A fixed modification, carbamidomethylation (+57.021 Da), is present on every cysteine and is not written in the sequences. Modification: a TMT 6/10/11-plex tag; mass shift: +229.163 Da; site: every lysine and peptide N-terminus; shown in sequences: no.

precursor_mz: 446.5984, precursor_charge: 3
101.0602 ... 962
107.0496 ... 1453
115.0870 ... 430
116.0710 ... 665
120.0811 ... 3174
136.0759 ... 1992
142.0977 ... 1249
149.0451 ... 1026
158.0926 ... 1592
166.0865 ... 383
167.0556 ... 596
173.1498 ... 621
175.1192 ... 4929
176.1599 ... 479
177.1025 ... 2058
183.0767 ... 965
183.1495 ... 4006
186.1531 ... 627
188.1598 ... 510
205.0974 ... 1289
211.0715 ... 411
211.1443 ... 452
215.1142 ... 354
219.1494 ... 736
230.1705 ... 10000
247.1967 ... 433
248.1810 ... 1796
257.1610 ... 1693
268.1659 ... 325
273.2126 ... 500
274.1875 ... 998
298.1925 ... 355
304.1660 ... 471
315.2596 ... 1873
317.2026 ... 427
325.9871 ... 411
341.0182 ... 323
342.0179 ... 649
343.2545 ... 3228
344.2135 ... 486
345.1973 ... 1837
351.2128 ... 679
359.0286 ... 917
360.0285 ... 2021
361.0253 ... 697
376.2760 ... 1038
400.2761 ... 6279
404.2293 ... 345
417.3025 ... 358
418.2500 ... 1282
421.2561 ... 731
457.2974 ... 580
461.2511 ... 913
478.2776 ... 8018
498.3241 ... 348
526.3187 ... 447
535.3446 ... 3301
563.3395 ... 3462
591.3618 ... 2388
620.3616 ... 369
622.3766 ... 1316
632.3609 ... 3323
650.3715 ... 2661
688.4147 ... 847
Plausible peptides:
1) LGYSPIGFVR	confident, 99%
Mods: only the fixed ones
Error: +2.1 ppm
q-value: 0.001
Neutral mass: 1336.773 Da
Order taken from the database: none
Assignments: 120.0811 = imm F, 136.0759 = imm Y, 158.0926 = y1-NH3, 175.1192 = y1, 177.1025 = int(GF-CO), 183.1495 = int(PI-CO), 205.0974 = int(GF), 211.1443 = int(PI), 230.1705 = whole tag, 257.1610 = y2-NH3, 268.1659 = int(PIG), 274.1875 = y2, 304.1660 = int(GFV), 315.2596 = a1, 343.2545 = b1, 400.2761 = b2, 404.2293 = y3-NH3, 421.2561 = y3, 461.2511 = y4-NH3, 478.2776 = y4, 535.3446 = a3, 563.3395 = b3, 591.3618 = y5, 622.3766 = a4, 632.3609 = b4-H2O, 650.3715 = b4, 688.4147 = y6

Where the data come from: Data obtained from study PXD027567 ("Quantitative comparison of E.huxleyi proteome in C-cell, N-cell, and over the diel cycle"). The biological material was derived from Emiliania huxleyi. Cleaved with trypsin. Acquisition: HCD on Q Exactive HF.